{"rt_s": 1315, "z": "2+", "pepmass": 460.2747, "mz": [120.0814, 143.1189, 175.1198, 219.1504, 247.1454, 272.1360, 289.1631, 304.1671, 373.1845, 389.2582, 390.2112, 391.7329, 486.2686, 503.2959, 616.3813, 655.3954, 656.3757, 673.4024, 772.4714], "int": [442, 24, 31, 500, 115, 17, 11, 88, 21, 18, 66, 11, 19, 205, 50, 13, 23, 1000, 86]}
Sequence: FVGILTNR
Conf.: high
Calculated mass: 918.5287 Da
Error: +6.7 ppm
Explained intensity: 98%
Cleavages seen: 7 of 7
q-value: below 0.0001
From protein: Inosine-5'-monophosphate dehydrogenase (guaB, A0A8S0VY11)
Location: 130-137
Marked peaks: y1 at 175.1198, y2 at 289.1631, y3 at 390.2112, y4 at 503.2959, y5 at 616.3813, y6 at 673.4024, y7 at 772.4714, b2 at 247.1454, b3 at 304.1671, y2-NH3 at 272.1360, y3-NH3 at 373.1845, y4-NH3 at 486.2686, y6-H2O at 655.3954, y6-NH3 at 656.3757, a2 at 219.1504, immonium F at 120.0814

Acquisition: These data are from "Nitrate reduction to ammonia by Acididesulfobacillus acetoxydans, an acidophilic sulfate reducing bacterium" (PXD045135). organism=Acididesulfobacillus acetoxydans. Sample conditions: strain: DSM 29876; material: cells; medium: anoxic basal medium with glycerol and yeast extract; time: mid-exponential phase; treatment: nitrate as electron acceptor (20 mM nitrate). Proteolytic enzyme: trypsin. Instrument and fragmentation method: Orbitrap Exploris 480, HCD.